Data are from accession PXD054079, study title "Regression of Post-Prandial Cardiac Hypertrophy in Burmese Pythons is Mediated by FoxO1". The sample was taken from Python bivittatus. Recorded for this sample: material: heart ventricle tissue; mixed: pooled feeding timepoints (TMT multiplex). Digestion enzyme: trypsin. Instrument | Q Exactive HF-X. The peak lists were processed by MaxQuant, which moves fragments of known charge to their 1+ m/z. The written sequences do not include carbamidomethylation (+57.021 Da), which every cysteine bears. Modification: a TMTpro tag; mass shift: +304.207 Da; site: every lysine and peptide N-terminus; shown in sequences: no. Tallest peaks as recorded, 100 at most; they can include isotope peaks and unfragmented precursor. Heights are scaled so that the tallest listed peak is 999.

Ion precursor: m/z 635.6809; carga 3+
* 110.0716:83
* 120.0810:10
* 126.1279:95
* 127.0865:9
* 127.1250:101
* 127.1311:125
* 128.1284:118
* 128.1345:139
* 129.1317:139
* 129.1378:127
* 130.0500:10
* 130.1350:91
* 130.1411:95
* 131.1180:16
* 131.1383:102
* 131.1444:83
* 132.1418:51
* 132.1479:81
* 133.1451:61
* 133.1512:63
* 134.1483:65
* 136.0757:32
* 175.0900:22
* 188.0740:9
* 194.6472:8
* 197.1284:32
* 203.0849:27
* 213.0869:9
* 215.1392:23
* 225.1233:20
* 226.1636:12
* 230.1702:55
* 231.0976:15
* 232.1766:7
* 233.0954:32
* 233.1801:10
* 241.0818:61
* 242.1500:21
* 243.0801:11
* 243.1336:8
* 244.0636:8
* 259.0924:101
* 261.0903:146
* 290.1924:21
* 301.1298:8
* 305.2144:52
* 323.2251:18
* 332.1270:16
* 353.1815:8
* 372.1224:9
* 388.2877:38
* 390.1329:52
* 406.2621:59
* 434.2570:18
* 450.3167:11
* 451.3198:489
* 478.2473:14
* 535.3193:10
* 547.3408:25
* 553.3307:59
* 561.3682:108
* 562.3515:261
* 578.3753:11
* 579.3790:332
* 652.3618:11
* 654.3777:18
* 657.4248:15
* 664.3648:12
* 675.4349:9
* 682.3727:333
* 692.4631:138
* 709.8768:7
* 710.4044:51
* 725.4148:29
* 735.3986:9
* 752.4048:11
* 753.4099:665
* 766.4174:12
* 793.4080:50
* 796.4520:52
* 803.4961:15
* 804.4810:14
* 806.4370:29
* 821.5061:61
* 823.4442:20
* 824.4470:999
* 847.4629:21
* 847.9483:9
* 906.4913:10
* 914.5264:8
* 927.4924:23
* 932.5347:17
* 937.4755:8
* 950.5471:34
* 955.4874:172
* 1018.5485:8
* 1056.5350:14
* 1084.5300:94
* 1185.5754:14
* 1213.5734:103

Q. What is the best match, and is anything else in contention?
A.
1. TFEAAMEELQK (almost certain, 99%)

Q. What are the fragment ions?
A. {"451.3198": "y1+", "226.1636": "y1++", "579.3790": "y2+", "290.1924": "y2++", "692.4631": "y3+", "821.5061": "y4+", "950.5471": "y5+", "406.2621": "b1+", "553.3307": "b2+", "682.3727": "b3+", "753.4099": "b4+", "824.4470": "b5+", "955.4874": "b6+", "1084.5300": "b7+", "1213.5734": "b8+", "561.3682": "y2-H2O+", "562.3515": "y2-NH3+", "675.4349": "y3-NH3+", "803.4961": "y4-H2O+", "804.4810": "y4-NH3+", "932.5347": "y5-H2O+", "535.3193": "b2-H2O+", "664.3648": "b3-H2O+", "735.3986": "b4-H2O+", "806.4370": "b5-H2O+", "937.4755": "b6-H2O+", "654.3777": "a3+", "725.4148": "a4+", "796.4520": "a5+", "927.4924": "a6+", "1056.5350": "a7+", "1185.5754": "a8+", "175.0900": "internal AM-CO", "203.0849": "internal AM", "215.1392": "internal EL-CO", "225.1233": "internal EL-H2O", "231.0976": "internal EE-CO", "233.0954": "internal ME-CO", "241.0818": "internal EE-H2O", "242.1500": "internal LQ", "243.0801": "internal ME-H2O", "243.1336": "internal EL", "259.0924": "internal EE", "261.0903": "internal ME", "332.1270": "internal AME", "372.1224": "internal MEE-H2O", "390.1329": "internal MEE", "120.0810": "imm(F)", "305.2144": "intact tag", "126.1279": "tag reporter", "127.1250": "tag reporter", "127.1311": "tag reporter", "128.1284": "tag reporter", "128.1345": "tag reporter", "129.1317": "tag reporter", "129.1378": "tag reporter", "130.1350": "tag reporter", "130.1411": "tag reporter", "131.1383": "tag reporter", "131.1444": "tag reporter", "132.1418": "tag reporter", "132.1479": "tag reporter", "133.1451": "tag reporter", "133.1512": "tag reporter", "134.1483": "tag reporter"}